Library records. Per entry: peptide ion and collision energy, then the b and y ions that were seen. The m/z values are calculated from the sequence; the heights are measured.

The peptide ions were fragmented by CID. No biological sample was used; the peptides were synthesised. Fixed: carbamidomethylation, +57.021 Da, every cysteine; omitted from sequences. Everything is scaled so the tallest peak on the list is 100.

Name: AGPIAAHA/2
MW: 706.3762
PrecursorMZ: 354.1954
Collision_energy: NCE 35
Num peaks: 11
129.066 1 b2
226.119 1 b3
290.166 100 y6(2+)
298.151 5 y3
309.672 3 b7(2+)
318.677 5 y7(2+)
339.203 5 b4
369.188 9 y4
410.240 4 b5
482.272 3 y5
579.325 4 y6

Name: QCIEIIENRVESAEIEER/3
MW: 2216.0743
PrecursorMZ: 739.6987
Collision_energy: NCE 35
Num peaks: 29
273.648 1 y4(2+)
289.096 4 b2
304.162 18 y2
402.181 3 b3
433.204 8 y3
481.725 3 y8(2+)
531.223 3 b4
546.288 16 y4
578.793 3 b9(2+)
609.310 8 y10(2+)
628.327 18 b10(2+)
644.307 7 b5
666.331 65 y11(2+)
675.331 14 y5
692.848 4 b11(2+)
730.852 57 y12(2+)
746.368 7 y6
787.394 100 y13(2+)
833.400 26 y7
836.404 3 b14(2+)
843.936 62 y14(2+)
886.434 3 b7
892.946 3 b15(2+)
908.458 58 y15(2+)
957.467 3 b16(2+)
962.443 26 y8
965.000 61 y16(2+)
1045.015 4 y17(2+)
1061.511 8 y9

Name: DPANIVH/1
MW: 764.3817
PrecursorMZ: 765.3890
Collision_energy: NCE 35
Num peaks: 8
255.145 2 y2
368.229 4 y3
398.167 4 b4
482.272 5 y4
511.251 21 b5
553.309 6 y5
610.320 42 b6
650.362 100 y6

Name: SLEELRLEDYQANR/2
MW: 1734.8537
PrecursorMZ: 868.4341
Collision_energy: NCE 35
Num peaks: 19
360.199 1 y3
459.209 1 b4
488.258 2 y4
639.333 12 y10(2+)
651.321 100 y5
703.855 6 y11(2+)
728.394 5 b6
766.348 12 y6
768.376 2 y12(2+)
824.918 2 y13(2+)
841.478 10 b7
895.390 5 y7
970.520 11 b8
1008.474 12 y8
1085.547 92 b9
1248.611 3 b10
1376.669 4 b11
1447.706 2 b12
1561.749 4 b13